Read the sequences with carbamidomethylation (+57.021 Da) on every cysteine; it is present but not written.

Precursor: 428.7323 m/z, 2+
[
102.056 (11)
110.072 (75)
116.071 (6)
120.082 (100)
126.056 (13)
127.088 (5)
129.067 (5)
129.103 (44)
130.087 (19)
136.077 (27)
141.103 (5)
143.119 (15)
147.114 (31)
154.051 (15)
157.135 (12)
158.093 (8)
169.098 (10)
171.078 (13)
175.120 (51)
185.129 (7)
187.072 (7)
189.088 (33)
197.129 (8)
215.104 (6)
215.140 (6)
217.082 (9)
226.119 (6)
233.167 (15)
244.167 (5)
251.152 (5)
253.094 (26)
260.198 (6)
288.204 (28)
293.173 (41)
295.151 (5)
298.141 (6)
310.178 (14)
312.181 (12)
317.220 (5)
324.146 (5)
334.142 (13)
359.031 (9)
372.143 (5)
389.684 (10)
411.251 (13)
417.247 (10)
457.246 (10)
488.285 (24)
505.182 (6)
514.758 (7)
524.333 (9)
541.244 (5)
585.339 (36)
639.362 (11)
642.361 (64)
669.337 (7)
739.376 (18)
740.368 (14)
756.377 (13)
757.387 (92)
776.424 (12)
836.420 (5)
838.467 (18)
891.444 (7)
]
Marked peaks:
- y_1 +R, 175.120
- y_2 +L, 288.204
- y_3 +E, 417.247
- y_4 +A, 488.285
- y_5 +P, 585.339
- y_5(2+), 293.173
- y_6 +G, 642.361
- y_7 +N(+0.98), 757.387
- b_2 +VN(+0.98), 215.104
- y_1-17, 158.093
- y_7-18, 739.376
- y_7-17, 740.368
- internal GPA, 226.119
- internal PAE, 298.141
- imm. E, 102.056
Potential peptides:
- VN(+0.98)GPAELR (0.99)
Chemical formula: C36H61N11O13
Calculated mass: 855.4450 Da
Share of listed intensity explained: 36%
Bonds covered: 7 of 7
Protein: GTP-binding protein RHO1 (RHO1, O42825)
Location: 2-9
Taxon: Candida albicans
Precursor neutral mass: 855.450 Da

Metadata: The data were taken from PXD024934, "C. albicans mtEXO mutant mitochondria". In terms of species, the sample is from Candida albicans. Sample details: material: isolated mitochondria; extract: FASP trypsin digest. Peptides were produced with trypsin as the protease. The measurements used LTQ Orbitrap Elite as the mass spectrometer and HCD for fragmentation.